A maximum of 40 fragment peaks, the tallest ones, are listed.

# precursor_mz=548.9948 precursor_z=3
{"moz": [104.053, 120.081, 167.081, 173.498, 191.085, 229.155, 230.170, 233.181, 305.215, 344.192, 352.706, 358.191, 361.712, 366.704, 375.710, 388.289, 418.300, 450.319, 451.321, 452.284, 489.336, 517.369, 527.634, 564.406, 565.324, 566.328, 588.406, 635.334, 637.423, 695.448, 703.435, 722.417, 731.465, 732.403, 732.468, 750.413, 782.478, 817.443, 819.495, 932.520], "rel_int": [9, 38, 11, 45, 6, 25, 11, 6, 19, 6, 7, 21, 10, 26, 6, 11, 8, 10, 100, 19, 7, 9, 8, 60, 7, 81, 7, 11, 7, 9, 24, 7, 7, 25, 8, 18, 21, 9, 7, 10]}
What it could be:
1) (+304.21)-FNPSISMIK(+304.21) - 99%
Formula: C63[13C]14H127N13[15N]4O19S; Error: +3.6 ppm; Explained intensity: 57%; Backbone bonds with an ion: 7 of 8; Source protein: Cullin-2 (Cul2, Q9D4H8); Taxon: Mus musculus; Precursor neutral mass: 1643.963 Da; Order not shown by the fragments: P3-S4
Assignments: 104.053 (Imm-M), 120.081 (Imm-F), 305.215 (intact tag), 451.321 (y1), 452.284 (b1), 564.406 (y2), 566.328 (b2), 695.448 (y3), 722.417 (a4), 732.403 (b4-H2O), 750.413 (b4), 782.478 (y4), 932.520 (b6-H2O)

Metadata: The specimen is from Mus musculus. Cleavage enzyme: trypsin. Acquisition: HCD on Orbitrap Fusion.